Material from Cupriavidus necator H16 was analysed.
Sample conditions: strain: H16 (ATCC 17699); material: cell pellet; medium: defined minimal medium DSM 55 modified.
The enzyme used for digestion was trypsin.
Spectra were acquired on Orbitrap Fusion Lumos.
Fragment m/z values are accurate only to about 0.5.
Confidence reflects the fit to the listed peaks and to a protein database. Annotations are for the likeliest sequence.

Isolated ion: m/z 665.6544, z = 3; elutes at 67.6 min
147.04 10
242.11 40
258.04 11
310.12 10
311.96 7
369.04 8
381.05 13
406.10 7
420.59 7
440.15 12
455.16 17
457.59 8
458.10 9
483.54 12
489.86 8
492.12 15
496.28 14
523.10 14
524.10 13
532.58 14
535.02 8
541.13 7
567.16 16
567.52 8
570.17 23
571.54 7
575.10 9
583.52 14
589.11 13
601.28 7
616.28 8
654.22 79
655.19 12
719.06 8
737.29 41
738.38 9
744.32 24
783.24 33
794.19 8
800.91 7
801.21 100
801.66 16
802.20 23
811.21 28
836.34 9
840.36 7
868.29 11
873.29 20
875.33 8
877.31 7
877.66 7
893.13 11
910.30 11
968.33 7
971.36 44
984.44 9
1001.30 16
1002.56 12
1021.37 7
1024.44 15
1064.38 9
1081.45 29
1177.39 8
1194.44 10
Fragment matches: 147.04 is y1, 242.11 is b2, 310.12 is y2, 381.05 is y3, 406.10 is b8^2+, 457.59 is y8^2+, 496.28 is y4 or a5, 541.13 is b11^2+, 567.16 is y5, 654.22 is y6, 655.19 is y6 isotope, 783.24 is y7-H2O or a8, 794.19 is b8-NH3, 801.21 is y7, 811.21 is b8, 868.29 is y17-H2O^2+, 877.31 is y17^2+, 910.30 is b9, 971.36 is y9, 1024.44 is b10, 1064.38 is b11-NH3, 1081.45 is b11, 1194.44 is b12
Assignment: LKPANGDDVNGLM[Oxidation]SADAYK (0.99)
Chemical formula: C84H135N23O31S
Monoisotopic mass: 1993.9415 Da
Error: -0.1 ppm
Cleavages seen: 11 of 18
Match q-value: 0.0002
Protein: Glycine cleavage system H protein (gcvH, Q0K5P4)
Order not shown by the fragments: L1-K2, P3-D8, A15-D16